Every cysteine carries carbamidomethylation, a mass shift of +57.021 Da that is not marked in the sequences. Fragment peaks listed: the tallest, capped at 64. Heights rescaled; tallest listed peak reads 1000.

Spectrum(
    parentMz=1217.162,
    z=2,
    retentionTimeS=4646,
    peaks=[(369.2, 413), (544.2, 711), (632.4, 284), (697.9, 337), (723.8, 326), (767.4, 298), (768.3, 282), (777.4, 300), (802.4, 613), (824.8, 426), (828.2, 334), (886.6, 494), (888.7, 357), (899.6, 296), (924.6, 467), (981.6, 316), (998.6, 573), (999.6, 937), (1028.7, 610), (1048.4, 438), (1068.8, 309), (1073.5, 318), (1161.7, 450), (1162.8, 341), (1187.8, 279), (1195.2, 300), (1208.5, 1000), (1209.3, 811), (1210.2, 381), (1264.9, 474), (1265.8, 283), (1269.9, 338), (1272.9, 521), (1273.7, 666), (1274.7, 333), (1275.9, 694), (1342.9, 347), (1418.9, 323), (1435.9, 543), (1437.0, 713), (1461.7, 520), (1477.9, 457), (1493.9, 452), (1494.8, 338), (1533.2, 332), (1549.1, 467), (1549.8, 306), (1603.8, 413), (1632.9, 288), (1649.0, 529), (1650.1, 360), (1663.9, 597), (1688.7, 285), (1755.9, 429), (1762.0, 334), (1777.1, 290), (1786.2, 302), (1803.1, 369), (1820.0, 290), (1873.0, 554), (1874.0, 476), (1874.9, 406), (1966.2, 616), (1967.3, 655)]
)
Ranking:
- RPDVFGITAAMLYPVGLAPFAAR (99%)
Mods: none; Theoretical neutral mass: 2432.3039 Da; Share of listed intensity explained: 29%; Cleavages seen: 10 of 22
Identified fragments:
1208.5,prec-H2O++
1967.3,y19 13C
1966.2,y19
1028.7,b10
1873.0,b18
1435.9,b13
1649.0,y16
1272.9,b12
886.6,b8
1874.0,b18 13C
1161.7,y11
369.2,b3
1650.1,y16 13C
1162.8,y11 13C
1762.0,y17
632.4,y6

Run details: The biological source of the sample is Cutibacterium granulosum DSM 20700. Proteins were subjected to digestion with trypsin. The fragmentation method was CID, and the measurements were made on Orbitrap Fusion Lumos. Low-resolution MS/MS; allow 0.5 m/z on fragment masses.